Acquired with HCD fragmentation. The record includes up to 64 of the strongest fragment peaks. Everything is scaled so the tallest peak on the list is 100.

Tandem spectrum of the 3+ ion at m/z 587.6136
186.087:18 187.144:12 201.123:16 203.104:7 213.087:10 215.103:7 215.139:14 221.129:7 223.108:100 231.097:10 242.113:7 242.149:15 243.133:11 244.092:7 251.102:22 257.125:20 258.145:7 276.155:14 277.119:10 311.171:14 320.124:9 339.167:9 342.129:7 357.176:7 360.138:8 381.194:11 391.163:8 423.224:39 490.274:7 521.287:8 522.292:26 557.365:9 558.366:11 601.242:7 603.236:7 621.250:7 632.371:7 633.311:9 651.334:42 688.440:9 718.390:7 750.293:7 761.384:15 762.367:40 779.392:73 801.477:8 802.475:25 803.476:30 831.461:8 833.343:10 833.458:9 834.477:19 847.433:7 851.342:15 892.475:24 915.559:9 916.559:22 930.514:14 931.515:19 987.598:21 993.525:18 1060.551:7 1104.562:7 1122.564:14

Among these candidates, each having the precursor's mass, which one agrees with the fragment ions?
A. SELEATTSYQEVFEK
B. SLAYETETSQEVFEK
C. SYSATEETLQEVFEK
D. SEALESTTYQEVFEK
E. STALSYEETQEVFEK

The peptide is SYSATEETLQEVFEK (C). Compare the matched b and y ions: 5 for A, 6 for B, 9 for C, 5 for D and 5 for E.

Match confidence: very high
Fragment matches: internal-TL-CO 187.144, internal-TE-CO 203.104, internal-TE-H2O 213.087, internal-TL 215.139, a2 223.108, internal-TE 231.097, internal-LQ 242.149, b2 251.102, y2-H2O 258.145, y2 276.155, internal-FE 277.119, b3-H2O 320.124, internal-QEV-H2O 339.167, internal-TEE-H2O 342.129, internal-QEV 357.176, internal-TEE 360.138, y6-H2O++ 381.194, b4-H2O 391.163, y3 423.224, y4 522.292, b6-H2O 621.250, y5 651.334, b7-H2O 750.293, y6-H2O 761.384, y6-NH3 762.367, y6 779.392, b8-H2O 851.342, y7 892.475, y8 993.525, y9-H2O 1104.562, y9 1122.564